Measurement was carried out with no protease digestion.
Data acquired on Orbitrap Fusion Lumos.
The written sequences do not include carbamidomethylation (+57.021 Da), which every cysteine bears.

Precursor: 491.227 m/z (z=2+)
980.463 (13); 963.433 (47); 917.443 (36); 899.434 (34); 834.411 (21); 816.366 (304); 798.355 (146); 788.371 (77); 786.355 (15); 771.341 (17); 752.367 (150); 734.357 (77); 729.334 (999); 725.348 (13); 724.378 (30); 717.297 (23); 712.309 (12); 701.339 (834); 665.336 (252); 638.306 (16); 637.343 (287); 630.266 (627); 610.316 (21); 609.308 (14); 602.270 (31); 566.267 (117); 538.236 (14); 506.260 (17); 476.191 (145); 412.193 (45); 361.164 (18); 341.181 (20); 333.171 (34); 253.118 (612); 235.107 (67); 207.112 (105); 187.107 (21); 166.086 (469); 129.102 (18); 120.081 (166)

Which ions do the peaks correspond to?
[(166.086, "y1 +F"), (253.118, "y2 +S"), (506.260, "y5 +PGV"), (834.411, "y8 +GRD"), (361.164, "b3 +M[Oxidation]GR"), (476.191, "b4 +D"), (630.266, "b6 +PG"), (729.334, "b7 +V"), (816.366, "b8 +S"), (235.107, "y2-H2O"), (412.193, "b4-CH4SO"), (566.267, "b6-CH4SO"), (665.336, "b7-CH4SO"), (712.309, "b7-NH3"), (752.367, "b8-CH4SO"), (798.355, "b8-H2O"), (333.171, "a3"), (602.270, "a6"), (701.339, "a7"), (788.371, "a8"), (187.107, "internal-VS"), (341.181, "internal-PGVS"), (120.081, "immonium F")]

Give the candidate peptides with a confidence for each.
M[Oxidation]GRDPGVSF (prob. 99%)

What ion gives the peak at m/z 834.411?
m/z 834.411 is identified as y8, representing the last 8 residues (GRDPGVSF), charge 1+.

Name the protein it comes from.
Outer kinetochore KNL1 complex subunit ZWINT (ZWINT, O95229, Homo sapiens), residues 255 to 263.

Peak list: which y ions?
y1, y2, y5 and y8.